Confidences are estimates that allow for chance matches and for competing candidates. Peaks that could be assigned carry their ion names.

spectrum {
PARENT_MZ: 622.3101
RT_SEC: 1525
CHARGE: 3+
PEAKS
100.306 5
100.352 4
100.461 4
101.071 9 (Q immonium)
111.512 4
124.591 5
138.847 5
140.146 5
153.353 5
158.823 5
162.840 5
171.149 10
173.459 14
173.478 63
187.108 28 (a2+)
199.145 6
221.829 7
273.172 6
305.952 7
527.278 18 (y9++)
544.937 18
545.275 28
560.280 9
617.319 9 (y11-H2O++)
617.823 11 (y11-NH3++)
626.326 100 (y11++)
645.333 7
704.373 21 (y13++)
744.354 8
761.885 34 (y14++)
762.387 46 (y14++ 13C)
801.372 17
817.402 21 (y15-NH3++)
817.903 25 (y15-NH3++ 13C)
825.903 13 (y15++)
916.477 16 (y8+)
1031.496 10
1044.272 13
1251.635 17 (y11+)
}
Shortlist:
1. DVQDGVPTHTQEQAALR, probable
PTMs: none
Formula: C77H125N25O29
Monoisotopic mass: 1863.9075 Da
Mass error: +0.5 ppm
Bonds covered: 6 of 16
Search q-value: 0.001
Protein: Krr family protein (kri1, B6JX38)
Position in protein: 173-189
Protein's organism: Schizosaccharomyces japonicus
Measured neutral mass: 1863.908 Da
Stretches of unproven order: D1-V2, G5-V6, P7-T8, T10-R17

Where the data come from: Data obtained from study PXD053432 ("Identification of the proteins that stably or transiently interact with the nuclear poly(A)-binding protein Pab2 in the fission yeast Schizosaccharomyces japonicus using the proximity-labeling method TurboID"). Sample species: Schizosaccharomyces japonicus. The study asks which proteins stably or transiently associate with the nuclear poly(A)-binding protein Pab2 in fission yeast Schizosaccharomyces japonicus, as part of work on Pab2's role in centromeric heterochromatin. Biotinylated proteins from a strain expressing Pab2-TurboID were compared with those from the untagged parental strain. Cells lysed in RIPA buffer; biotinylated proteins captured on streptavidin beads, trypsin-digested, desalted on SOLAµ plates; label-free nanoLC-MS/MS (Easy-nLC 1200, 60-min C18 gradient) on Orbitrap Fusion; MaxQuant search. Experimental condition: material: vegetative cells; genotype: Pab2-TurboID fusion; treatment: bait: Pab2-TurboID proximity labeling; extract: streptavidin enrichment of biotinylated proteins. For digestion, trypsin was used. Note that the data were acquired on Orbitrap Fusion with HCD fragmentation.